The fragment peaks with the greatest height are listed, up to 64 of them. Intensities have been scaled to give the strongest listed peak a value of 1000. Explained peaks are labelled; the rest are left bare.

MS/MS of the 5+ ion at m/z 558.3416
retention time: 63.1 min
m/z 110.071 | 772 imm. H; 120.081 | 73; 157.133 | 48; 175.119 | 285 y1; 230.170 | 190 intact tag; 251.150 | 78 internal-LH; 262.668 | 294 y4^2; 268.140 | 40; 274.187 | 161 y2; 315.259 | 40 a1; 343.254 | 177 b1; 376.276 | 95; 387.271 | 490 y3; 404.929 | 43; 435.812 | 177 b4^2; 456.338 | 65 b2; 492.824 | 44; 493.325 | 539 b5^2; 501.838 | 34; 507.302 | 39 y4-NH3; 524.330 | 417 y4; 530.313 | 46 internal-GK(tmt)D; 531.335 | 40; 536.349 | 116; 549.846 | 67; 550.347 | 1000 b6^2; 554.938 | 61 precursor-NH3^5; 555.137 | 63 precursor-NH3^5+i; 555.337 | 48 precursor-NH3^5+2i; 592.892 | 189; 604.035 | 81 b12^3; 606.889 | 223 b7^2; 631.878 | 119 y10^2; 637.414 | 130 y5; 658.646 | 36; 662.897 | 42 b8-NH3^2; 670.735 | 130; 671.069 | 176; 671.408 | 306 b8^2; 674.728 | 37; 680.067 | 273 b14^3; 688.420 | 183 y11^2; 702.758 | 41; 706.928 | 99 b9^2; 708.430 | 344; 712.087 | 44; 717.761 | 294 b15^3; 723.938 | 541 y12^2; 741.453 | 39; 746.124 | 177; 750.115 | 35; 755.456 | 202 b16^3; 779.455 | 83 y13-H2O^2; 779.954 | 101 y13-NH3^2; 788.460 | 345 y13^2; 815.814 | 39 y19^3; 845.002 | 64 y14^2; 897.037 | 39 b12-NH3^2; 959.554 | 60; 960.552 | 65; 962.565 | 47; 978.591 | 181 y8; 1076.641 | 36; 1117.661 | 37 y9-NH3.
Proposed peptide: (tmt)-IIGK(tmt)DNLEALQRPMLLHLVR
Match probability: 0.99
Elemental formula: C120[13C]8H221N33[15N]2O31S; Calculated monoisotopic mass: 2786.6723 Da; Mass error: -0.2 ppm; Bond coverage: 16 of 19; Precursor neutral mass: 2786.672 Da; Residues the ladder does not order: G3-K4, Q11-R12, P13-M14

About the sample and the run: The sample was sourced from Mus musculus. Experimental condition: strain: C57BL/6N; sex: male and female mixed in TMT set. Enzymatic digestion was performed using trypsin. Peptides were fragmented with HCD and the spectra were recorded on Orbitrap Exploris 240.